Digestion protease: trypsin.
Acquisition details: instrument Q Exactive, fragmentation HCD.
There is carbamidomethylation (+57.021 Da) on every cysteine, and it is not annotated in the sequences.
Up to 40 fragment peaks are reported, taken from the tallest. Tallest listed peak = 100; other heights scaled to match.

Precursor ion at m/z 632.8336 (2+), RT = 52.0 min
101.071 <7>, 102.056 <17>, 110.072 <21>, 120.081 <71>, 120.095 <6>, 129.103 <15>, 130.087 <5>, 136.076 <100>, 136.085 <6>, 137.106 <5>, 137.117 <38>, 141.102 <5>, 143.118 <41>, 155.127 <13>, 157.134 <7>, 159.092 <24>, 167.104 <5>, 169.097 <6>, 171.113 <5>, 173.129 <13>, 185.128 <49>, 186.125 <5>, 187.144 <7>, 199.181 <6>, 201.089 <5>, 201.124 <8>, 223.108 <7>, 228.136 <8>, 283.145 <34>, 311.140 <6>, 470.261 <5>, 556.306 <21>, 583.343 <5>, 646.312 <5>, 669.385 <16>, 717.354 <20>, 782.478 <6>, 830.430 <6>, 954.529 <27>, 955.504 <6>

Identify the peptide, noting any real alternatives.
{"YFGDIISVGQR(+10.01)": 0.99}

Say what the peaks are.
{"imm. Q": 101.071, "imm. F": 120.081, "imm. Y": 136.076, "int. IS-CO": 173.129, "y1": 185.128, "int. IS": 201.124, "a2": 283.145, "b2": 311.140, "y5": 556.306, "y7": 782.478, "y9": 954.529}

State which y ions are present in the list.
y1, y5, y7 and y9.

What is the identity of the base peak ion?
Ion imm. Y is the peak at m/z 136.076: the immonium ion of tyrosine.

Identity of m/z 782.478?
The m/z 782.478 peak is y7, meaning the last 7 residues (IISVGQR), charge 1+.